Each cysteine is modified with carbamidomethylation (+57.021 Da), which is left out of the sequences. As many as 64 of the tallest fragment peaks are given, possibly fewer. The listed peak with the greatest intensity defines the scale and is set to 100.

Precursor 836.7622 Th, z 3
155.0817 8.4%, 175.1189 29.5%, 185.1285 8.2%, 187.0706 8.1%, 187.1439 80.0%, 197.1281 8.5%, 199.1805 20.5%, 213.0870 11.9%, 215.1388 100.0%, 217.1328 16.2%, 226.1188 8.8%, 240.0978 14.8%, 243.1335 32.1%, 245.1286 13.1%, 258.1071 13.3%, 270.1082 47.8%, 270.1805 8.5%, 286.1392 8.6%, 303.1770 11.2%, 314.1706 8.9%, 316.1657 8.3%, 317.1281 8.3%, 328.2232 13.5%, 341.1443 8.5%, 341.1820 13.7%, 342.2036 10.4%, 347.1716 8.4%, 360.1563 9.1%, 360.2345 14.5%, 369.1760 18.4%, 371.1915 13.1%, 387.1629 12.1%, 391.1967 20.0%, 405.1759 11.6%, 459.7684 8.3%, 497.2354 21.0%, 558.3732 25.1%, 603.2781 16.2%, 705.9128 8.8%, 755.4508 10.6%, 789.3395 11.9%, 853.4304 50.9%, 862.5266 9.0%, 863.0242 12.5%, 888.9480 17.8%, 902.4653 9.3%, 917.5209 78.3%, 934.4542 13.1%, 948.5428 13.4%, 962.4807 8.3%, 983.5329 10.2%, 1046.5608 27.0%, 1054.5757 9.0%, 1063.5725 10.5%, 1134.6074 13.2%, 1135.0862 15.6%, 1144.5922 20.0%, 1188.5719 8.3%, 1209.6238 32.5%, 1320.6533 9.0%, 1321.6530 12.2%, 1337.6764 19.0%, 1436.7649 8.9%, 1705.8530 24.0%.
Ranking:
1) TLIEQFAPGDVQYEPFDVVGKR [firm, 99%]
Modified residues: none | Formula: C115H174N28O35 | Theoretical neutral mass: 2507.2696 Da | Explained intensity: 73% | Cleavages seen: 13 of 21 | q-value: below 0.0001
Peak identities: 155.0817 (int PG) | 175.1189 (y1) | 187.1439 (a2) | 197.1281 (b2-H2O) | 215.1388 (b2) | 217.1328 (int PF-CO) | 226.1188 (int APG) | 240.0978 (int EQ-H2O) | 243.1335 (int IE) | 245.1286 (int PF) | 258.1071 (int EQ) | 270.1082 (int PGD) | 314.1706 (int DVV) | 316.1657 (int FAP) | 328.2232 (b3) | 341.1443 (int APGD) | 347.1716 (int QFA) | 360.1563 (int PFD) | 360.2345 (y3) | 369.1760 (int PGDV) | 371.1915 (int IEQ) | 387.1629 (int EQF-H2O) | 391.1967 (int VQY) | 405.1759 (int EQF) | 497.2354 (int PGDVQ) | 558.3732 (y5) | 853.4304 (y15²⁺) | 888.9480 (y16²⁺) | 917.5209 (y8) | 962.4807 (y17²⁺) | 1046.5608 (y9) | 1209.6238 (y10) | 1320.6533 (y11-NH3) | 1321.6530 (y11-NH3+i) | 1337.6764 (y11) | 1436.7649 (y12) | 1705.8530 (y15)

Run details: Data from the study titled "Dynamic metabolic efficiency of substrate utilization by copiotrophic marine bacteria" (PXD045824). The study's record names Alteromonas macleodii and Ruegeria pomeroyi DSS-3. Experimental condition: strain: DSS-3; material: cells; medium: glucose + acetate. The enzyme used for digestion was trypsin. Analysis was carried out on Orbitrap Fusion.